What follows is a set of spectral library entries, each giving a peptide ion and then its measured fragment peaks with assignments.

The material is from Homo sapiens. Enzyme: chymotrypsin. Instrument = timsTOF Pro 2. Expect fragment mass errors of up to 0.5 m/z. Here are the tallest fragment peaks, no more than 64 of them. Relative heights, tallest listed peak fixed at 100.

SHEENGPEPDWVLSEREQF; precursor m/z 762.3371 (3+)
399.19 16
446.25 7
454.76 13 y7 2+
495.79 6
546.74 12 b10 2+
579.31 19 y4
597.24 11 b5
597.32 10
611.34 6
625.78 23
626.28 12 a6
630.77 10 b11-H2O 2+
631.27 27
637.24 10 b6-NH3
639.77 48 b11 2+
640.27 34
640.78 20
654.27 18 b6
667.30 8
680.29 9 b12-H2O 2+
680.32 6
680.80 13
681.29 10
681.79 9
689.31 57 b12 2+
689.81 33
695.34 8
703.36 51 y11 2+
703.86 33
704.36 15
707.33 10
708.34 28 y5
709.35 14 y5 13C
713.12 7
737.33 17
743.38 8
745.84 16 b13 2+
746.34 19
756.68 19 precursor-H2O 3+
778.35 14 y6-NH3
795.37 100 y6
796.38 59 y6 13C
797.37 7
880.34 90 b8
881.35 48 b8 13C
882.35 13
891.42 12 y7-NH3
908.45 96 y7
909.45 55 y7 13C
910.46 14
996.43 11 b17 2+
996.93 10
997.44 10
1005.98 8
1007.51 16 y8
1008.51 8 y8 13C
1019.48 8
1019.99 6
1060.46 18
1060.96 28 b18 2+
1061.45 6
1092.41 13 b10
1093.42 11 b10 13C
1278.46 8 b11
How sure: confident, 99%

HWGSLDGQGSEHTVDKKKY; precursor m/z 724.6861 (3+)
296.18 24 a2
310.21 16 y2
324.18 37 b2
325.18 9
438.30 12 y3
469.74 7 b9 2+
509.81 10 y8 2+
566.39 38 y4
567.39 14 y4 13C
621.65 15
646.30 10 b12 2+ or y11 2+
646.80 9
658.35 8
658.68 14
659.01 11
664.35 90
664.68 100 b18 3+
665.02 52
665.35 21
665.68 6
670.35 16
670.69 8
679.02 8
679.35 16
681.41 9 y5
696.33 28 b6
696.82 8 b13 2+
697.33 16
718.70 48
719.03 70 precursor-H2O 3+
719.37 67
719.70 22
720.04 8
738.89 37 y13 2+
739.39 17
739.90 9
746.35 8 b14 2+
780.47 8 y6
796.90 11
803.86 30 b15 2+
804.36 16
804.85 7
834.43 11
853.44 6
863.42 8 b8-H2O
867.89 13 b16 2+
868.40 17
868.90 7
881.51 12 y7
896.45 14 y16 2+
915.96 9
924.96 70 y17 2+
925.46 67
925.96 51
926.46 21
927.45 7
927.96 9
931.94 29 b17 2+
932.44 39
932.95 18
1017.99 42 y18 2+
1018.49 60 y8
1018.99 35
1019.50 15
How sure: confident, 99%

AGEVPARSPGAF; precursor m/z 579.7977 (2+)
229.15 2
230.15 2
258.14 15 b3
259.15 2
263.17 3
286.17 1
311.20 1
329.21 9 a4
330.22 1
357.21 8 b4
380.18 1
401.74 17 y8 2+
402.25 6
402.74 3
427.23 1
442.71 1
444.22 1
447.78 1
451.28 2
454.26 2
486.98 1
496.80 1
497.29 6
512.30 2
512.31 2
512.81 1
516.75 2
561.33 1
564.96 1
566.33 2
570.78 2
570.80 2
571.33 2
583.36 2
609.37 2
625.30 1
634.36 1
637.36 7
638.37 2
640.38 1
671.29 2
672.28 1
680.40 2
705.38 3 y7
736.42 2
766.41 2
768.41 3 b8
785.41 2
802.43 100 y8
802.46 3
803.43 45
804.43 12
866.51 1
868.51 1
869.38 2
877.47 2
894.49 3 a10
895.51 4
901.49 8 y9
902.49 2 y9 13C
922.47 2 b10
993.51 3 b11
994.51 3
995.51 2
How sure: confident, 99%